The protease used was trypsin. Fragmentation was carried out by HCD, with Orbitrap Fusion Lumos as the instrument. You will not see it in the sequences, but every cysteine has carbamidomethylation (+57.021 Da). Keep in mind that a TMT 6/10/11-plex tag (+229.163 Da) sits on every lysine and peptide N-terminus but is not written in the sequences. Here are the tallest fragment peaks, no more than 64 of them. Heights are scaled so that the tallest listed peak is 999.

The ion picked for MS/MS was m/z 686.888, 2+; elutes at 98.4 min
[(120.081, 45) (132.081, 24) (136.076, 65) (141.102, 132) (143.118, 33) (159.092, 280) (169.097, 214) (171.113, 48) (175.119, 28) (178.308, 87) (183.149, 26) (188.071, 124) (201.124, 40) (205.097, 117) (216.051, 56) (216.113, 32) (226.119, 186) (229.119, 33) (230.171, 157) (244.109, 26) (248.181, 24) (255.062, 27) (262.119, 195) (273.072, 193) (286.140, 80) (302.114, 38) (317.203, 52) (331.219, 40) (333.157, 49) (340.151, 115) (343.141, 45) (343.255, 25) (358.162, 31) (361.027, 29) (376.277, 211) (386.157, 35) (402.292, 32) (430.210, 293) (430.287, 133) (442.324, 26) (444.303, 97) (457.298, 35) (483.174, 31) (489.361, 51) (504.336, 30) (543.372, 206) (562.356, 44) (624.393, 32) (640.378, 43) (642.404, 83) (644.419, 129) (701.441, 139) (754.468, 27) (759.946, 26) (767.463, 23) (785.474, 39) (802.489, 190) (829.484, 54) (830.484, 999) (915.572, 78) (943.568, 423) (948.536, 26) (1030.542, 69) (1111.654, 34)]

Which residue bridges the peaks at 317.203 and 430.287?
The match is leucine or isoleucine (L/I): gap 113.084, residue mass 113.084.

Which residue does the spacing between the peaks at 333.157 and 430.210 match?
It works out to 97.053, which fits proline (P) (residue mass 97.053).

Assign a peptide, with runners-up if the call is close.
SIITGELPAGW
Est. probability: 99%

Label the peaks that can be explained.
830.484,b6
943.568,b7
430.210,y4
159.092,immonium W
169.097,internal PA
543.372,b3
262.119,y2
802.489,a6
226.119,internal PAG
230.171,tag ion
701.441,b5
430.287,b2
141.102,internal PA-CO
644.419,b4
205.097,y1
915.572,a7
317.203,b1
333.157,y3
1111.654,b9
402.292,a2
244.109,y2-H2O

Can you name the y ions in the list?
y1, y2, y3 and y4.

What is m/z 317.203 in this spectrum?
The ion b1 accounts for m/z 317.203: the first residue (S), charge 1+.